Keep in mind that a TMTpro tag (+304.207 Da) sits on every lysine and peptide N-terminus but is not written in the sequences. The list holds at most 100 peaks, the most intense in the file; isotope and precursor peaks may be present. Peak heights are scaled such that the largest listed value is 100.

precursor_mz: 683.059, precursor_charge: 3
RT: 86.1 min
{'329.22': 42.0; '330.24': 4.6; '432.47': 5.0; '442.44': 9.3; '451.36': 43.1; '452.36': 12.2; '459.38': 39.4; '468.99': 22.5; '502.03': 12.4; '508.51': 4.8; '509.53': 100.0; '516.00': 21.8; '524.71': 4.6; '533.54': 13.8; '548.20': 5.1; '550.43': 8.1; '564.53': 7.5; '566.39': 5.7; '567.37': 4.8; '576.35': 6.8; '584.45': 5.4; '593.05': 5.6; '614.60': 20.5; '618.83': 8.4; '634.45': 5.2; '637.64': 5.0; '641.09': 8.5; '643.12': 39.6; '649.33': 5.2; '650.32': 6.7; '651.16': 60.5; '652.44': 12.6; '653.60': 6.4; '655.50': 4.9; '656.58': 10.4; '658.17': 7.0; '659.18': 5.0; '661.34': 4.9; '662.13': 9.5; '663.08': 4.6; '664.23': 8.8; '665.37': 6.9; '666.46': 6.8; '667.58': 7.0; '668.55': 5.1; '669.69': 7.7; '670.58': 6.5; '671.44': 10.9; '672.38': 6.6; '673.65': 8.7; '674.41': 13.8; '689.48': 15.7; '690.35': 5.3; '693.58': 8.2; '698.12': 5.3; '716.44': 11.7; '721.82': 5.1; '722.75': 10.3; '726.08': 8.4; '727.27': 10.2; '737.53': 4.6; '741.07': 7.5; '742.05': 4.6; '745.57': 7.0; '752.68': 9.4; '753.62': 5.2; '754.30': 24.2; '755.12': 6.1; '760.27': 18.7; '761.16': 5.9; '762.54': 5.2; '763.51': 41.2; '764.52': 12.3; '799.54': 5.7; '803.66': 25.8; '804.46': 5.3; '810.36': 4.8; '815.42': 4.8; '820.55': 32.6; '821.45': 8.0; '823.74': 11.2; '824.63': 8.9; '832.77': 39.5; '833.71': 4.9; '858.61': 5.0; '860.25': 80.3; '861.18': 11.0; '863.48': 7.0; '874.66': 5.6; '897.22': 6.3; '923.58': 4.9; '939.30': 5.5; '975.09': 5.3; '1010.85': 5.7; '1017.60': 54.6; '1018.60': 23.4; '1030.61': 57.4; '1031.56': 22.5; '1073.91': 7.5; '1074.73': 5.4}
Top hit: FDPVGPLPGPNPILPGR
Posterior probability: 0.99
Chemical formula: C90[13C]7H152N22[15N]2O24; Monoisotopic mass: 2046.1587 Da; Share of listed intensity explained: 48%; Cleavages seen: 10 of 16; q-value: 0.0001; Observed mass: 2046.155 Da; Order taken from the database: F1-D2, P8-G9, P10-N11, P12-I13, P15-R17
Ion assignments:
  509.53 y10^2+
  860.25 b14^2+
  1030.61 b7
  1017.60 y10
  329.22 y3
  763.51 b4
  643.12 y13^2+
  459.38 b6^2+
  820.55 b5
  803.66 b13^2+
  1018.60 y10 M+1
  1031.56 b7 M+1
  614.60 y12^2+
  689.48 b11-18^2+
  652.44 y6
  764.52 b4 M+1
  442.44 y4
  664.23 b3
  821.45 b5 M+1
  741.07 y15^2+
  863.48 y8
  653.60 y6 M+1

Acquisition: The sample was prepared from Homo sapiens. Enzyme used for proteolysis: trypsin. Instrument: Orbitrap Fusion Lumos (fragmentation by CID). Low-resolution MS/MS; allow 0.5 m/z on fragment masses.